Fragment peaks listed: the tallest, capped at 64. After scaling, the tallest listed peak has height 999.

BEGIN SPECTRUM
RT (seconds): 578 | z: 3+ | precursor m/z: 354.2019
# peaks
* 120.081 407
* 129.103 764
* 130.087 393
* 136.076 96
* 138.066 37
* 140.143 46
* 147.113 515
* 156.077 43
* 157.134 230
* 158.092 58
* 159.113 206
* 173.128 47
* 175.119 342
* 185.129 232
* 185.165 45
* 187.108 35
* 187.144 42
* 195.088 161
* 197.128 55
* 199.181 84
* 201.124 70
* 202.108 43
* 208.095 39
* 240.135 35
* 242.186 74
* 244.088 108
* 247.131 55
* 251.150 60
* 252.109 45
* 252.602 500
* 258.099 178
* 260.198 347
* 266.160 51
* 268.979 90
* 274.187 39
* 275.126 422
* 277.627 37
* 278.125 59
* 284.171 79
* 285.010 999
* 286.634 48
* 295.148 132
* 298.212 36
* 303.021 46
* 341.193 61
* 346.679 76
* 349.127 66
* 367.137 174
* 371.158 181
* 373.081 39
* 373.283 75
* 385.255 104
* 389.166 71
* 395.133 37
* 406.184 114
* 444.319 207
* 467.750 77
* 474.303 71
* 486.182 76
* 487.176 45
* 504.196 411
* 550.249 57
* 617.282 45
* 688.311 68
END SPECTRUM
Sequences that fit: {"HHNDIALLK": 0.99}
Formula: C47H77N15O13
Monoisotopic mass: 1059.5825 Da
Mass error: +1.3 ppm
Cleavages seen: 7 of 8
Source protein: Urokinase-type plasminogen activator (PLAU, P00749)
Location: 272-280
Residues whose order the peaks leave open: none
Peak assignments: 147.113: y1+ | 260.198: y2+ | 373.283: y3+ | 187.144: y3++ | 444.319: y4+ | 275.126: b2+ | 138.066: b2++ | 389.166: b3+ | 195.088: b3++ | 504.196: b4+ | 252.602: b4++ | 617.282: b5+ | 688.311: b6+ | 129.103: y1-H2O+ | 130.087: y1-NH3+ | 242.186: y2-H2O+ | 371.158: b3-H2O+ | 486.182: b4-H2O+ | 487.176: b4-NH3+ | 244.088: b4-NH3++ | 247.131: a2+ | 298.212: internal IAL | 367.137: internal HND

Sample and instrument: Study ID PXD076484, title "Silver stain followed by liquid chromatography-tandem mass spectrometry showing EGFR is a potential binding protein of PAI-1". Sample organism: Homo sapiens. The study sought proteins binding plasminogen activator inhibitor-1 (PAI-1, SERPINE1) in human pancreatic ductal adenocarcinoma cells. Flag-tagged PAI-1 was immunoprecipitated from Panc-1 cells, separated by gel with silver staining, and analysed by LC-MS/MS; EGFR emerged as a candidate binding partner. The enzyme used for digestion was trypsin. For these measurements the instrument was Q Exactive Plus and fragmentation was done by HCD.